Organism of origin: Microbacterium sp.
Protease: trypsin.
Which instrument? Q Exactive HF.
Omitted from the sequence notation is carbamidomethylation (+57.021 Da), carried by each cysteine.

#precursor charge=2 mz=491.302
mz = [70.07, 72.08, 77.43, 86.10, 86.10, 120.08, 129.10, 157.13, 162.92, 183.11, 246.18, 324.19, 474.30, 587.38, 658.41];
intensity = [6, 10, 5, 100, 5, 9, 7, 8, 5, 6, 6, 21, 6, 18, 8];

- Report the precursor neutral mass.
  Neutral mass = 2 × (m/z − 1.00728) = 980.589 Da.

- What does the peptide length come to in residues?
  It contains 9 residues.

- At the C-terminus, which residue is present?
  Lysine, i.e. K.

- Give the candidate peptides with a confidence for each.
  1. (pyro)-QVLALVEVK, very high

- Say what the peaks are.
  72.08 is immonium V; 86.10 is immonium L/I; 129.10 is y1-H2O; 183.11 is a2; 246.18 is y2; 324.19 is b3; 474.30 is y4; 587.38 is y5; 658.41 is y6

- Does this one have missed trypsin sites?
  The peptide contains none.

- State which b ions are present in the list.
  b3.